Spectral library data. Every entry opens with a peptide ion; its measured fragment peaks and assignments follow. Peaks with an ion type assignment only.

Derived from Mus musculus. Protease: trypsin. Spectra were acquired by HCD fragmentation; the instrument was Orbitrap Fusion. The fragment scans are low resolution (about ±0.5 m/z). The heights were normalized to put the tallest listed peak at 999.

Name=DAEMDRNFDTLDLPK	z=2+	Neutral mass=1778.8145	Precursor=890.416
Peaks
129.12 <255> <y1-H2O>,
147.03 <114> <y1>,
159.08 <90> <a2>,
187.13 <90> <b2>,
226.18 <176> <y2-H2O>,
244.18 <999> <y2>,
288.17 <54> <a3>,
316.07 <60> <b3>,
357.26 <241> <y3>,
472.34 <54> <y4>,
598.46 <81> <b10++>,
610.06 <104> <y10++>,
686.46 <77> <y6>,
833.21 <179> <y14++>,
881.57 <304> <parent-H2O++>,
979.53 <85> <b8>,
1094.43 <215> <b9>,
1095.45 <187> <b9 13C>,
1195.45 <63> <b10>,
1308.56 <71> <b11>,
1309.59 <66> <b11 13C>,
1423.57 <298> <b12>,
1424.59 <268> <b12 13C>,
1536.61 <102> <b13>,
1537.66 <92> <b13 13C>
P(correct): 99%

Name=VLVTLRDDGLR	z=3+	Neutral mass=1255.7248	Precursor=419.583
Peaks
175.16 <240> <y1>,
185.19 <371> <a2>,
213.19 <135> <b2>,
288.25 <236> <y2>,
345.27 <208> <y3>,
399.34 <41> <b7++>,
423.01 <60> <y7++>,
460.31 <82> <y4>,
473.33 <168> <y8++>,
523.03 <999> <y9++>,
579.37 <214> <y10++>,
714.38 <43> <y6-NH3>,
827.47 <39> <y7-NH3>,
828.42 <26> <y7-NH3 13C>,
928.50 <92> <y8-NH3>,
929.49 <55> <y8-NH3 13C>
P(correct): 99%